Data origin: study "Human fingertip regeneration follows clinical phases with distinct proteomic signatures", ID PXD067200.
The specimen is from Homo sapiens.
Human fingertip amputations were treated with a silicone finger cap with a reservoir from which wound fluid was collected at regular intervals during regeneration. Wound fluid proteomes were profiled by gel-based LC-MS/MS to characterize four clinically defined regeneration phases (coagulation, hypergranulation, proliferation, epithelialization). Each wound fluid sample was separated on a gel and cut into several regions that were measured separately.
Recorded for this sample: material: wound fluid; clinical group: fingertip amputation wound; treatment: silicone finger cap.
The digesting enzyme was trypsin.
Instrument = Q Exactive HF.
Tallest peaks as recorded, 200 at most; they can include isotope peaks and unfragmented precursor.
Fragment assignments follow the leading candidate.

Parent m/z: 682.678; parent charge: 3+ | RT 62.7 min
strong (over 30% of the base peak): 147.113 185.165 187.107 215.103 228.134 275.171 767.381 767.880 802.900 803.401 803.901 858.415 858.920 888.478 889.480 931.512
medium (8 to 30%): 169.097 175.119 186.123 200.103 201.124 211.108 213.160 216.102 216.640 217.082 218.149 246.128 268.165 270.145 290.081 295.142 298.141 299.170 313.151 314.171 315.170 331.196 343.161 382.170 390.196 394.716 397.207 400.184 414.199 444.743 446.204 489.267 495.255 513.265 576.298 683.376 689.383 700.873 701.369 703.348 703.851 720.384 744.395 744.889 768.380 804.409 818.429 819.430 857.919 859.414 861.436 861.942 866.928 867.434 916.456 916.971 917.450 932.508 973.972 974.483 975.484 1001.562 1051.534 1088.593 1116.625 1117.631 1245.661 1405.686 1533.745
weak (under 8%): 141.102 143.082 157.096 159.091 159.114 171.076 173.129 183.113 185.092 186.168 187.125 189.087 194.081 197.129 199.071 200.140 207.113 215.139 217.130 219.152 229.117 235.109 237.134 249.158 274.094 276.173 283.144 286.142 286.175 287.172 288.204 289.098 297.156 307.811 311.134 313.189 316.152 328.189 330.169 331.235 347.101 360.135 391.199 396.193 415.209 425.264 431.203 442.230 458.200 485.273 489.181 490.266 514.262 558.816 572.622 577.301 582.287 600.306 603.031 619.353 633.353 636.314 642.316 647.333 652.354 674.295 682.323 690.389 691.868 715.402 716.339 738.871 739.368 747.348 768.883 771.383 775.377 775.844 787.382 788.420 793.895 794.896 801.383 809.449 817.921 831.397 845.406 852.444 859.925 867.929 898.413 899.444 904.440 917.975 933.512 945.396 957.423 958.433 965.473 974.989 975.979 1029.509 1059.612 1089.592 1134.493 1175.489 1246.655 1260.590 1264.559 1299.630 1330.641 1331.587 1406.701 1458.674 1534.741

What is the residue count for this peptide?
The peptide has 20 residues.

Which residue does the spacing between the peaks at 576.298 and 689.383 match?
The two peaks differ by 113.085; this matches leucine or isoleucine (L/I), residue mass 113.084.

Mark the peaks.
147.113  y1 +K
218.149  y2 +A
275.171  y3 +G
390.196  y4 +D
489.267  y5 +V
576.298  y6 +S
689.383  y7 +L
818.429  y8 +E
931.512  y9 +L
1059.612  y10 +K
1116.625  y11 +G
558.816  y11 2+
1245.661  y12 +E
1405.686  y13 +C(+57.02)
703.348  y13 2+
738.871  y14 2+ +A
1533.745  y15 +G
767.381  y15 2+
802.900  y16 2+ +A
866.928  y17 2+ +Q
916.456  y18 2+ +V
973.972  y19 2+ +D
215.103  b2 +VD
314.171  b3 +V
442.230  b4 +Q
513.265  b5 +A
200.140  y2-H2O
201.124  y2-NH3
793.895  y16-H2O 2+
857.919  y17-H2O 2+
858.415  y17-NH3 2+
965.473  y19-NH3 2+
495.255  b5-H2O
187.107  a2
286.175  a3
485.273  a5
186.123  internal GK
200.103  internal QA
228.134  internal VQ
289.098  internal GAC(+57.02)
290.081  internal C(+57.02)E
299.170  internal VQA
343.161  internal DVQ
347.101  internal C(+57.02)EG
360.135  internal AGAC(+57.02)
414.199  internal DVQA
187.125  internal GK 13C
219.152  y2 13C
276.173  y3 13C
391.199  y4 13C
490.266  y5 13C
577.301  y6 13C
690.389  y7 13C
703.851  y13 2+ 13C
739.368  y14 2+ 13C
767.880  y15 2+ 13C
768.380  y15 2+ 13C2
768.883  y15 2+ 13C3
803.401  y16 2+ 13C
803.901  y16 2+ 13C2
804.409  y16 2+ 13C3
819.430  y8 13C
858.920  y17-NH3 2+ 13C
859.414  y17-NH3 2+ 13C2
867.434  y17 2+ 13C
867.929  y17 2+ 13C2
932.508  y9 13C
933.512  y9 13C2
974.483  y19 2+ 13C
974.989  y19 2+ 13C2
975.484  y19 2+ 13C3
1117.631  y11 13C
1246.655  y12 13C
1406.701  y13 13C
1534.741  y15 13C

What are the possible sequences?
VDVQAGAC(+57.02)EGKLELSVDGAK
Confidence: secure, 99%

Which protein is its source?
Complement C4-A (C4A, P0C0L4), residues 560 to 579; number of other genes with the same peptide: 1.

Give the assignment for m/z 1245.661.
m/z 1245.661 = y12; the last 12 residues (EGKLELSVDGAK), charge 1+.

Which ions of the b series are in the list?
b2, b3, b4 and b5.